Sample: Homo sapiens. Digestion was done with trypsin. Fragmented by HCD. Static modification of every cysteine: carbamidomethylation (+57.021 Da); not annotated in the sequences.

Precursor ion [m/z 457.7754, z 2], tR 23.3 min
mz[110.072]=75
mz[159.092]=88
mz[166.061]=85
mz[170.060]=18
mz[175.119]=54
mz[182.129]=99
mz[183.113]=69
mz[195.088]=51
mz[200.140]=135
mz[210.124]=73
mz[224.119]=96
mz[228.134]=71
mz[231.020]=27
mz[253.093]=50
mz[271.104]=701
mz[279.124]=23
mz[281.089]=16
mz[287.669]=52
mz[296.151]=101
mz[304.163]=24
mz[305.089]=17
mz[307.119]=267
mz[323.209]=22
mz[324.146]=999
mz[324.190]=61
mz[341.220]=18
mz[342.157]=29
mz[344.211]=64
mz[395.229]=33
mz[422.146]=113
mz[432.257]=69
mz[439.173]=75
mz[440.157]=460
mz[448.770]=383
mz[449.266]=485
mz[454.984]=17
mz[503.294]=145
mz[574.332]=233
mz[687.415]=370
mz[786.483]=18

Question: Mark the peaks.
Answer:
ion	m/z
precursor-NH3^2	449.27
precursor-H2O^2	448.77
y6	687.42
y5	574.33
y4	503.29
a2	200.14
b2-H2O	210.12
b2	228.13
y3	432.26
y6^2	344.21
b3-NH3	324.19
y1	175.12
y5^2	287.67
b4-NH3	395.23
y2	304.16
b3-H2O	323.21
y7	786.48
b3	341.22

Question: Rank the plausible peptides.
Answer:
  QVLAAKER	0.99

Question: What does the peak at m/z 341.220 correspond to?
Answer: The ion at m/z 341.220 is b3, corresponding to the first 3 residues (QVL), charge 1+.

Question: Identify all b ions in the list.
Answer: b2 and b3.

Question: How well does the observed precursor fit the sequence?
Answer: Calc. m/z 457.7745, error +1.9 ppm.

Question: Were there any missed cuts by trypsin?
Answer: The chain stayed uncut after K6, which makes 1.